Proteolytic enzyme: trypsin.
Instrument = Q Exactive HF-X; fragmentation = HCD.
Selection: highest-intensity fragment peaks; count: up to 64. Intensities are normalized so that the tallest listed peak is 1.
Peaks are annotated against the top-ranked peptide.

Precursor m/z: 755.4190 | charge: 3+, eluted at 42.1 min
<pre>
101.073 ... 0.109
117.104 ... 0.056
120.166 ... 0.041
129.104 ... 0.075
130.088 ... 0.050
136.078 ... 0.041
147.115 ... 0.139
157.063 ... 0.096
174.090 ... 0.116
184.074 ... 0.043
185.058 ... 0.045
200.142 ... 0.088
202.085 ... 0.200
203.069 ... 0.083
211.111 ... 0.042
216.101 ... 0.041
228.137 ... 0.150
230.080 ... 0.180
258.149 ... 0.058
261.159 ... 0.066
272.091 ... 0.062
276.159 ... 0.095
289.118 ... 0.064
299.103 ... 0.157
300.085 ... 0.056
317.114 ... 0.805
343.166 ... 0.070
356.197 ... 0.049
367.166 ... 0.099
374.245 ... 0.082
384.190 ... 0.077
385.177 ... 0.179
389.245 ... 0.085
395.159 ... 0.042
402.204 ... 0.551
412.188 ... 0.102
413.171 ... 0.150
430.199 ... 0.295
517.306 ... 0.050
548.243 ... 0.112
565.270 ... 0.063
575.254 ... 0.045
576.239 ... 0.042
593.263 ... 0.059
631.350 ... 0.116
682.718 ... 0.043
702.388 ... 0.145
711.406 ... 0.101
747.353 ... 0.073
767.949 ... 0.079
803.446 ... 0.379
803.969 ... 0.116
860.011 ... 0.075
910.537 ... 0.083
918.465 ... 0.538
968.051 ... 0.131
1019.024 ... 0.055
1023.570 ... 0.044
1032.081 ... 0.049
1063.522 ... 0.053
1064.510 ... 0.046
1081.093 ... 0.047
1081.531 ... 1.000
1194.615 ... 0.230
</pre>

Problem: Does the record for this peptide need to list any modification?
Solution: No modifications to list.

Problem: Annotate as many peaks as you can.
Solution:
  202.085 b2
  147.115 y1
  968.051 y17 2+
  174.090 a2
  101.073 imm. Q
  711.406 y12 2+
  910.537 y16 2+
  374.245 y3
  767.949 y13 2+
  129.104 y1-H2O
  860.011 y15 2+
  261.159 y2
  130.088 y1-NH3
  1032.081 y18 2+
  185.058 b2-NH3
  1023.570 y18-NH3 2+
  184.074 b2-H2O

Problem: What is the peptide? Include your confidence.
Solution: NSQDTLAIAQQNKVEHILNK
ID confidence: 0.99